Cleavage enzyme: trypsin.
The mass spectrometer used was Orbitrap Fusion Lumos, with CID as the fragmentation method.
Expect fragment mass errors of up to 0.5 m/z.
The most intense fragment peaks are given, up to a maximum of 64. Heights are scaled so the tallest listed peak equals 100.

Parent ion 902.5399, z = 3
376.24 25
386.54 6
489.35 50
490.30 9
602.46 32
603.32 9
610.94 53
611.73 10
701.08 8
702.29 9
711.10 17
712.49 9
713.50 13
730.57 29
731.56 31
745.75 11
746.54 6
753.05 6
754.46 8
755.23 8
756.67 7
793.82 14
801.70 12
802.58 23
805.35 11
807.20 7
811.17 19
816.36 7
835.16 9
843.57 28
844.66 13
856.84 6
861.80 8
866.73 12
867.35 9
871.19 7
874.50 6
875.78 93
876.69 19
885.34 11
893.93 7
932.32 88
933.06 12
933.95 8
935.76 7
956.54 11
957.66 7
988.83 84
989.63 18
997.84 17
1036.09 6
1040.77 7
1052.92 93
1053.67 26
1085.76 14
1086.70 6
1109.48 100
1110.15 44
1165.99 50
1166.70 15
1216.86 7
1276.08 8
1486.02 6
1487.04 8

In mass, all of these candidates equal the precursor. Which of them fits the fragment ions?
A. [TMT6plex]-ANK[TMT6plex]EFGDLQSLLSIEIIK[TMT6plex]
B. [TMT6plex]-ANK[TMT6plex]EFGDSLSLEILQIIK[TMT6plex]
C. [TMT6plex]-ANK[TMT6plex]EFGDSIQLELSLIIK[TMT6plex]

Answer: B

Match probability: 99%
Labelled peaks: 376.24 is y1, 489.35 is y2, 602.46 is y3, 730.57 is y4, 843.57 is y5, 956.54 is y6, 1085.76 is y7, 1486.02 is y11, 610.94 is b7++, 711.10 is b9++, 811.17 is b11++, 875.78 is b12++, 932.32 is b13++, 988.83 is b14++, 1052.92 is b15++, 1109.48 is b16++, 1165.99 is b17++, 712.49 is y4-H2O, 713.50 is y4-NH3, 754.46 is b10++ or b3-H2O, 490.30 is y2 iso1, 603.32 is y3 iso1, 844.66 is y5 iso1, 957.66 is y6 iso1, 1086.70 is y7 iso1